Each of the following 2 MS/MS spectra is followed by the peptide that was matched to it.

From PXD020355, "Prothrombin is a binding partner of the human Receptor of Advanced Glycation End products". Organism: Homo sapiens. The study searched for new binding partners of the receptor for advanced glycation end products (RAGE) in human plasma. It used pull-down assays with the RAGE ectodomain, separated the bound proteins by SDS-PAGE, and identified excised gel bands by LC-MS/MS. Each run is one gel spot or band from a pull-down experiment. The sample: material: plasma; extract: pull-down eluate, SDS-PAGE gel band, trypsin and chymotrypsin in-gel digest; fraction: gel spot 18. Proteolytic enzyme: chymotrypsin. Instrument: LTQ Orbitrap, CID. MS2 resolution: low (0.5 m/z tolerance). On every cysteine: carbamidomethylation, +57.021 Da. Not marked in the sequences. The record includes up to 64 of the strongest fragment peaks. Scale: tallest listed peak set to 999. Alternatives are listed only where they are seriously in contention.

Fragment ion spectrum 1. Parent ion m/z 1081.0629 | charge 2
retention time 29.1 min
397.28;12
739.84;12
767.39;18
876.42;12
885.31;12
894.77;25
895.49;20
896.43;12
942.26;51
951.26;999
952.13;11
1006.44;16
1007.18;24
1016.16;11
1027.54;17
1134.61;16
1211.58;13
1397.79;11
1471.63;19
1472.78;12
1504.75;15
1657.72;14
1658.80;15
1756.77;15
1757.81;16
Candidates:
* IFPPSDEQLKSGTASVVCLL [good, 90%]
Elemental formula: C96H157N23O31S | Measured neutral mass: 2160.111 Da
Peak labels: y18^2+ 951.26 | b14 1471.63 | b14 iso1 1472.78

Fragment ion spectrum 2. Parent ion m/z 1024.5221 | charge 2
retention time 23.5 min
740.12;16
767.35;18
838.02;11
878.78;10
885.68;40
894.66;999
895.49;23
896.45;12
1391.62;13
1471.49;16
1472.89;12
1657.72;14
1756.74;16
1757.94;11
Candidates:
* IFPPSDEQLKSGTASVVCL [good, 90%]
Elemental formula: C90H146N22O30S | Measured neutral mass: 2047.030 Da
Peak labels: y17^2+ 894.66 | b16 1657.72 | b17 1756.74 | b17 iso1 1757.94